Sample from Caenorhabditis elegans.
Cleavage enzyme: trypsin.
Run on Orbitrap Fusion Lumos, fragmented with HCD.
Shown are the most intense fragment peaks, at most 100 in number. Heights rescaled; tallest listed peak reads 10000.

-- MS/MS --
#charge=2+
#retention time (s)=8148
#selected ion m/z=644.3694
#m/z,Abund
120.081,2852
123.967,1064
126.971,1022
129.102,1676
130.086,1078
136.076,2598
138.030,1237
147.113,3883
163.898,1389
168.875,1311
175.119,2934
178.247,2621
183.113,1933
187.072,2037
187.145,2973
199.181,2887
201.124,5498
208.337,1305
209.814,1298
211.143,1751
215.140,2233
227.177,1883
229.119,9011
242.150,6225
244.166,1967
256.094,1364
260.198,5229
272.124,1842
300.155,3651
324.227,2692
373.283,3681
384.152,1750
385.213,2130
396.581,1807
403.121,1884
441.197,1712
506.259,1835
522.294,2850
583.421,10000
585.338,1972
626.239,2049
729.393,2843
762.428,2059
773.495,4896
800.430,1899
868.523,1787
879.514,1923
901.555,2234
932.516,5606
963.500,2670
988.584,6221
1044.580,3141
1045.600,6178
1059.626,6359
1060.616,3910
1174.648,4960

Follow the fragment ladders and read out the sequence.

A precursor at m/z 644.3694 with charge 2+ means a neutral mass of 1286.724 Da.

Series: y; read from: C-terminus; start: water plus a proton (19.018):
y1 147.113: +128.095 = K
y2 260.198: +113.085 = L/I
y3 373.283: +113.085 = L/I
y5 583.421: +210.138 = maybe L/I + P; order not shown
y6 773.495: +190.074 = W(+3.99)
y7 901.555: +128.060 = Q
y8 988.584: +87.029 = S
y9 1059.626: +71.042 = A
y10 1174.648: +115.022 = D
What remains between the final y ion and the whole peptide (MH+)? 113.08 = L/I

b ladder (N-terminus first), start = proton (1.007):
b2 229.119: +228.112 = maybe D + L/I, or E + V, or M + P; order not shown
b3 300.155: +71.036 = A

Combined: LDASQW[Trp->Kynurenin][gap 210.138]LLK. These steps give only the mass of each gap. L is written for L/I.

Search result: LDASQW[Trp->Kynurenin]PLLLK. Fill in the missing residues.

210.138 Da is PL, whose residues add up to 210.137.
Its calculated mass is 1286.723 Da, and the precursor gives 1286.724.

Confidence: probable
What each peak is: 129.102: y1-18 | 130.086: y1-17 | 147.113: y1 | 201.124: a2 | 229.119: b2 | 260.198: y2 | 300.155: b3 | 324.227: int(PLL) | 373.283: y3 | 583.421: y5 | 773.495: y6 | 901.555: y7 | 988.584: y8 | 1059.626: y9 | 1174.648: y10